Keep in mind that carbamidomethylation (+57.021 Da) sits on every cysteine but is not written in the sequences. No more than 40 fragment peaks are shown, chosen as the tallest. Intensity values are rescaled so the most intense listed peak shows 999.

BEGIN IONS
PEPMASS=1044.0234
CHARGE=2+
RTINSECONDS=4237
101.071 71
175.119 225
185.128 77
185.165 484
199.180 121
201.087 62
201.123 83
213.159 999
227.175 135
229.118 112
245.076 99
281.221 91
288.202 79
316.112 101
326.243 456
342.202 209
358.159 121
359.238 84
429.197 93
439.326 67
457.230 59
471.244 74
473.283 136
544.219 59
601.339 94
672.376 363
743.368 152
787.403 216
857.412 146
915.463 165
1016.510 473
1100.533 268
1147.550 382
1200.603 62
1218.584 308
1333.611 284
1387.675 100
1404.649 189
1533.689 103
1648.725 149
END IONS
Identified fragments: {"y1": 175.12, "y2": 288.20, "y3": 359.24, "y4": 473.28, "y5": 601.34, "y6": 672.38, "y7": 787.40, "y8": 915.46, "y9": 1016.51, "y10": 1147.55, "y11": 1218.58, "y12": 1333.61, "y13": 1404.65, "y14": 1533.69, "y15": 1648.73, "b2": 213.16, "b3": 326.24, "b4": 439.33, "a2": 185.17, "int AL": 185.13, "int IL-CO": 199.18, "int EA": 201.09, "int LD-CO": 201.12, "int IL": 227.18, "int LD": 229.12, "int DE": 245.08, "int DEA": 316.11, "int ILD": 342.20, "int LDE": 358.16, "int LDEA": 429.20, "int ILDE": 471.24, "Imm-Q": 101.07}
Proposed peptide: LVILDEADAMTQDAQNALR (very high, 99%)
Modifications: none | Monoisotopic mass: 2086.0365 Da | Precursor mass error: -2.0 ppm | Matched intensity: 88% | Observed mass: 2086.032 Da

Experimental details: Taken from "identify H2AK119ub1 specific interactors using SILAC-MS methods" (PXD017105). Species sampled: Homo sapiens. Sample details: strain: HEK293T; material: nuclear extract pull-down; extract: mononucleosome pull-down, in-gel digest; bait: H2AK119ub1 mononucleosome and unmodified H2A mononucleosome mixed. Digest: trypsin. Data were collected with HCD fragmentation on Q Exactive.